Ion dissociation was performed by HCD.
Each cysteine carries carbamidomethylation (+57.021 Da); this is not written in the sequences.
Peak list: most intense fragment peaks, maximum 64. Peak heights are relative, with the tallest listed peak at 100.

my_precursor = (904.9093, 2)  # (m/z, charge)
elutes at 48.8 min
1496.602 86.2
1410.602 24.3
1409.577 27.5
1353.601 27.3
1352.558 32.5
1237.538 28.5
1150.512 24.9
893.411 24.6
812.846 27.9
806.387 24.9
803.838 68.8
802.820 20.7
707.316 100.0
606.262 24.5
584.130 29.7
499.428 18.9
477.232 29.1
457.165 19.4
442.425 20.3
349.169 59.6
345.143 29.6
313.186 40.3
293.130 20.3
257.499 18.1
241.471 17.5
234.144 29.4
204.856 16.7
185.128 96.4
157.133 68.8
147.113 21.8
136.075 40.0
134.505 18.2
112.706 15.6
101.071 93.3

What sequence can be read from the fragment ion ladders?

The precursor ion at m/z 904.9093 carries charge 2+, so its neutral mass is 1807.804 Da.

From the C-terminus, the y series, with water plus one proton (19.018) as its origin:
y1 147.113: +128.095 = K
y2 234.144: +87.031 = S
y3 349.169: +115.025 = D
y4 477.232: +128.063 = Q
y5 606.262: +129.030 = E
y6 707.316: +101.054 = T
y7 806.387: +99.071 = V
y8 893.411: +87.024 = S
y10 1150.512: +257.101 = a gap (could be A + W, or C(+57.02) + P, or E + Q, in either order)
y11 1237.538: +87.026 = S
y12 1352.558: +115.020 = maybe D
y13 1409.577: +57.019 = G
y14 1496.602: +87.025 = S
Step from the final y ion to the whole peptide (MH+): 312.21 = maybe R + R

b series, N-terminal residue first, counted from a proton (1.007):
b2 185.128: +184.121 = a gap (could be A + L/I, in either order)
b3 313.186: +128.058 = Q

Putting the steps together: {184.121}QSG{115.020}S{257.101}SVTEQDSK. This is not a full sequence.

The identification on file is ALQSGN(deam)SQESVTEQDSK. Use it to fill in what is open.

The gap of 184.121 is AL, calculated 184.121.
The gap of 115.020 is N(deam), calculated 115.027.
The gap of 257.101 is QE, calculated 257.101.
Calculated mass 1807.807 Da; observed 1807.804 Da.

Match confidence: very high
Fragment matches:
  101.071 Q immonium
  147.113 y1
  157.133 a2
  185.128 b2
  234.144 y2
  313.186 b3
  349.169 y3
  477.232 y4
  606.262 y5
  707.316 y6
  803.838 y15-H2O++
  806.387 y7
  812.846 y15++
  893.411 y8
  1150.512 y10
  1237.538 y11
  1352.558 y12
  1409.577 y13
  1496.602 y14